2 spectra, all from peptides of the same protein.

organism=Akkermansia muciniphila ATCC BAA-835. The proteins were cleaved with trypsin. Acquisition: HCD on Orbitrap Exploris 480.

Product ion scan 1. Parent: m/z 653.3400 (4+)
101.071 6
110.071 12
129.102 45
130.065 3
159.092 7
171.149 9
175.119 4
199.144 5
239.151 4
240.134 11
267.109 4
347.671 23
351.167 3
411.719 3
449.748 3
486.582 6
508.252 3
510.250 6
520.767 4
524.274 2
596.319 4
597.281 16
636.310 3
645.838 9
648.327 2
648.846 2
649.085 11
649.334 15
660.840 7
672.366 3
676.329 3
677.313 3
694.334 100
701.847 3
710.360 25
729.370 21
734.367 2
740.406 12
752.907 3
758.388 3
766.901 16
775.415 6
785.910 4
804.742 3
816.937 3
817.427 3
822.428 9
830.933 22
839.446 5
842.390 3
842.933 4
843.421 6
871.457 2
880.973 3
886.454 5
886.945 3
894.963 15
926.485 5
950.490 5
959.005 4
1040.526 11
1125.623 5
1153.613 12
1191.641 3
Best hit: VVVRDGNWNIHELQQKPSGMFR
ID confidence: 0.99
Peak identities: 101.07 -> imm(Q); 110.07 -> imm(H); 159.09 -> imm(W); 171.15 -> a2; 175.12 -> y1; 199.14 -> b2; 267.11 -> internal-HE; 347.67 -> y6++; 411.72 -> y7++; 486.58 -> y12+++; 508.25 -> internal-HELQ; 510.25 -> y4; 520.77 -> b9++; 524.27 -> y13+++; 596.32 -> y10++; 597.28 -> y5; 645.84 -> b11++; 649.09 -> precursor-NH3++++; 649.33 -> precursor-NH3++++ 13C; 660.84 -> y11++; 676.33 -> y6-H2O; 677.31 -> y6-NH3; 694.33 -> y6; 701.85 -> b12-NH3++; 710.36 -> b12++; 729.37 -> y12++; 740.41 -> b7; 758.39 -> b13-NH3++; 766.90 -> b13++; 785.91 -> y13++; 804.74 -> y20+++; 822.43 -> y7; 830.93 -> b14++; 842.93 -> y14++; 886.45 -> b15-NH3++; 894.96 -> b15++; 926.49 -> b8; 950.49 -> y8; 959.01 -> b16++; 1040.53 -> b9; 1125.62 -> a10; 1153.61 -> b10; 1191.64 -> y10

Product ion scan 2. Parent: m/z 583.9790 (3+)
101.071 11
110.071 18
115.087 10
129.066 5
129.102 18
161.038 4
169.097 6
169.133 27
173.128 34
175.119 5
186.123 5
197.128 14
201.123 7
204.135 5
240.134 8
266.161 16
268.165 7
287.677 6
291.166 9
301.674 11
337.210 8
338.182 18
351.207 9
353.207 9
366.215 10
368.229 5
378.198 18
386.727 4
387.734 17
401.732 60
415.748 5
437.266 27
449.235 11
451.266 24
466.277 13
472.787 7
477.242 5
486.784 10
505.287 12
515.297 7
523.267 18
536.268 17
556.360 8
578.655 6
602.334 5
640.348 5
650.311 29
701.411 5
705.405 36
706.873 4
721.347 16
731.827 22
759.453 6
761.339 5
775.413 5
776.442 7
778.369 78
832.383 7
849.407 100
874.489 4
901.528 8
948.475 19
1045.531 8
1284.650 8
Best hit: TVHKPAAPVAGANSASSGK
ID confidence: 0.99
Peak identities: 101.07 -> internal-AG-CO; 110.07 -> imm(H); 129.07 -> internal-AG; 129.10 -> y1-H2O; 169.10 -> internal-PA; 169.13 -> internal-PV-CO; 173.13 -> a2; 186.12 -> y2-H2O; 197.13 -> internal-PV; 201.12 -> b2; 204.14 -> y2; 240.13 -> internal-PAA; 266.16 -> internal-HK; 268.17 -> internal-APV; 291.17 -> y3; 338.18 -> b3; 353.21 -> b7++; 368.23 -> internal-KPAA; 378.20 -> y4; 401.73 -> b8++; 449.24 -> y5; 451.27 -> b9++; 466.28 -> b4; 486.78 -> b10++; 515.30 -> b11++; 523.27 -> y12++; 536.27 -> y6; 650.31 -> y7; 705.41 -> b7; 706.87 -> y16++; 721.35 -> y8; 761.34 -> y9-NH3; 775.41 -> y17++; 778.37 -> y9; 832.38 -> y10-NH3; 849.41 -> y10; 901.53 -> b9; 948.48 -> y11; 1045.53 -> y12; 1284.65 -> y15

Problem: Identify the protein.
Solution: ErfK/YbiS/YcfS/YnhG family protein (Amuc_0385, B2UNB2).

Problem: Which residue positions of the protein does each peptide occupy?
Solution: VVVRDGNWNIHELQQKPSGMFR (204-225), TVHKPAAPVAGANSASSGK (226-244).

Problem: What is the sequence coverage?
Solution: 41 of 292 residues covered (14%).